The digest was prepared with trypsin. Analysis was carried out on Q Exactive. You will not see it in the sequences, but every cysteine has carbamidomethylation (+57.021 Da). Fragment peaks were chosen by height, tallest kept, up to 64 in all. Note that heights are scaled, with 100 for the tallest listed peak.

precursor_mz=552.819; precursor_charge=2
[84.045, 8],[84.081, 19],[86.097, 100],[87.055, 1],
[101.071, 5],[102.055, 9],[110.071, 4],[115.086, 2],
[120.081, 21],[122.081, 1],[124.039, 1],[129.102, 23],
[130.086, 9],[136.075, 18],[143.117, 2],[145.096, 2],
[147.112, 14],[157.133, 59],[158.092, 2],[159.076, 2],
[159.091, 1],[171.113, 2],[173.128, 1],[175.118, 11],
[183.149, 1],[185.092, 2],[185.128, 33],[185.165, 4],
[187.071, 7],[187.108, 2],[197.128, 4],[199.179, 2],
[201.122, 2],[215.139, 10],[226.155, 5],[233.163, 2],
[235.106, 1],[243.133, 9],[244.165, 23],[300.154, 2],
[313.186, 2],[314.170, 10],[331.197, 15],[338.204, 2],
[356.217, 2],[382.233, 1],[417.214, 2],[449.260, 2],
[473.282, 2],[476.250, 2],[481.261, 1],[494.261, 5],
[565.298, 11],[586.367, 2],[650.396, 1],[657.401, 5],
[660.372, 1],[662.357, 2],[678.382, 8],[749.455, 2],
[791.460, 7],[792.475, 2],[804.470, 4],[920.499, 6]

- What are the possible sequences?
  ALELLAYSPK
Reliability: 99%

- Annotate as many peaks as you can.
  86.097  imm(L/I)
157.133  a_2
185.128  b_2
244.165  y_2
129.102  y_1-H2O
84.081  imm(K-NH3)
136.075  imm(Y)
331.197  y_3
147.112  y_1
565.298  y_5
215.139  LE-CO internal
314.170  b_3
130.086  y_1-NH3
102.055  imm(E)
243.133  LE internal
678.382  y_6
84.045  imm(E-H2O)
791.460  y_7
920.499  y_8
226.155  y_2-H2O
494.261  y_4
338.204  LEL-H2O internal
356.217  LEL internal
185.092  SP internal
313.186  y_3-H2O
476.250  y_4-H2O
660.372  y_6-H2O
235.106  AY internal

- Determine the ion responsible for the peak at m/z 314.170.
  Peak m/z 314.170 -> b_3: the first 3 residues (ALE), charge 1+.

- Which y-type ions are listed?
  y1, y2, y3, y4, y5, y6, y7 and y8.

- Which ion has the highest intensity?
  m/z 86.097: imm(L/I), the immonium ion of leucine or isoleucine.